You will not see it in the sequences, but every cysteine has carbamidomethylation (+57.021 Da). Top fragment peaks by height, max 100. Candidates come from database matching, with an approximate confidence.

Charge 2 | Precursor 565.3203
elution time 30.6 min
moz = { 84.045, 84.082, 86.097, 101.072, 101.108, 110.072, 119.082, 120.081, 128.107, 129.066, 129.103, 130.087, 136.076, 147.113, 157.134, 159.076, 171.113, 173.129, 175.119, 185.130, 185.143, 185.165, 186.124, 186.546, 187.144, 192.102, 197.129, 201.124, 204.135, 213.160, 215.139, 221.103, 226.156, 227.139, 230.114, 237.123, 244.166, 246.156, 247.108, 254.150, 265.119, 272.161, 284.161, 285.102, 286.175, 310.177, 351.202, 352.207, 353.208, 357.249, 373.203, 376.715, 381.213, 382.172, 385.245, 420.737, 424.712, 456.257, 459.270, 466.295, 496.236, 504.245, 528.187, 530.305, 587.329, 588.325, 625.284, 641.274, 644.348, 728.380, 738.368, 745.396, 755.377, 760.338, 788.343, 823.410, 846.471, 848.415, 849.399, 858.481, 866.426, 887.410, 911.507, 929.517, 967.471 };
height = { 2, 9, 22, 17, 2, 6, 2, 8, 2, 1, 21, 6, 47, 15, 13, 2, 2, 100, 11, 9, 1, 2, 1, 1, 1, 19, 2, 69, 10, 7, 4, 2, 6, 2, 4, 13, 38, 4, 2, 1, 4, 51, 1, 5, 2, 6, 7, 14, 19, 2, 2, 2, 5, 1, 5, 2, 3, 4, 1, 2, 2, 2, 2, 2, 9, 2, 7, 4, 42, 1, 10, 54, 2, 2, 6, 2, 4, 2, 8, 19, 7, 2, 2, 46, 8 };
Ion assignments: 173.129 a2, 201.124 b2, 745.396 y8, 272.161 b3, 929.517 y10, 644.348 y7, 244.166 a3, 86.097 imm(L/I), 858.481 y9, 101.072 int. GA-28, 157.134 int. AL-28, 175.119 y1, 587.329 y6, 185.130 int. AL, 385.245 b4, 246.156 y2, 456.257 y10-18(2+), 215.139 int. LT, 530.305 y5, 373.203 y8(2+), 286.175 int. ALT, 911.507 y10-18, 197.129 int. LT-18, 420.737 y9-18(2+), 171.113 int. VA, 159.076 int. TG, 357.249 a4, 459.270 y4, 254.150 b3-18, 187.144 int. LT-28, 129.066 int. GA
Best candidate: TVALTGGANVAR
Match probability: 99%
Mods: none; Elemental formula: C47H84N16O16; Monoisotopic mass: 1128.6251 Da; Mass error: +0.8 ppm; Intensity explained: 62%; Cleavages seen: 9 of 11; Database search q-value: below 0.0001; Source protein: 1-deoxy-D-xylulose 5-phosphate reductoisomerase (dxr, A1B969); Position in protein: 32-43; Species: Paracoccus denitrificans; Neutral mass: 1128.626 Da
Probably mixed in: YTQLEDAYK, charge 2, m/z 565.77; its peaks: 147.113 y1, 265.119 b2, 310.177 y2, 381.213 y3, 625.284 y5, 738.368 y6, 866.426 y7, 967.471 y8

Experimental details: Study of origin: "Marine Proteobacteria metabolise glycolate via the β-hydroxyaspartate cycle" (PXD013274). Organism: Paracoccus denitrificans PD1222. Conditions of this sample: strain: PD1222; material: cells; time: mid-exponential phase; extract: SDS lysate, tryptic peptides (SP3). enzyme=trypsin. Recorded on Q Exactive.